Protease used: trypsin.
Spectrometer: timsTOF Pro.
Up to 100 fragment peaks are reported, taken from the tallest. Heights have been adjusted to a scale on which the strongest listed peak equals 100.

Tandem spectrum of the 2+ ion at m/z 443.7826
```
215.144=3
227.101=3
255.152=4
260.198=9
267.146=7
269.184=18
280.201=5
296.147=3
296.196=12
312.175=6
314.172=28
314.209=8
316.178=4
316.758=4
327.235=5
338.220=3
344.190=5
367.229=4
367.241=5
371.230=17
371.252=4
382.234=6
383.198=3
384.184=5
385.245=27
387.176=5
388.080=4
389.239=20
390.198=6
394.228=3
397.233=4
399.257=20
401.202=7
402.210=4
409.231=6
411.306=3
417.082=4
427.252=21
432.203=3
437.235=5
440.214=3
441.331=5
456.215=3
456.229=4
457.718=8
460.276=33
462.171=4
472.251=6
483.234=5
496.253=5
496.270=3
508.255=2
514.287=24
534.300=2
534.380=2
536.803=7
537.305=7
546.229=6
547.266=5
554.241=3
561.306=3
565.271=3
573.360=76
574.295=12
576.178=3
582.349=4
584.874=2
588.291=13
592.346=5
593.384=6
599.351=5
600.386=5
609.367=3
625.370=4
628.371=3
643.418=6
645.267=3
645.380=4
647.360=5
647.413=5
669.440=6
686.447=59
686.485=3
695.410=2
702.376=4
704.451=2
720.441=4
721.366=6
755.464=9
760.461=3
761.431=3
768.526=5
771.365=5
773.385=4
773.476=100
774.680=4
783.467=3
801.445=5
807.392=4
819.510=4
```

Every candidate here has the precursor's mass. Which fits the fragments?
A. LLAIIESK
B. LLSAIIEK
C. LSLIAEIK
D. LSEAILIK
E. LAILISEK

C

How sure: high
Fragment ions: 260.20 y2 | 296.20 b3-H2O | 314.17 int(IAE) | 314.21 b3 | 371.23 y3-H2O | 385.25 int(SLIA) | 389.24 y3 | 427.25 int(LIAE) | 460.28 y4 | 573.36 y5 | 686.45 y6 | 755.46 y7-H2O | 773.48 y7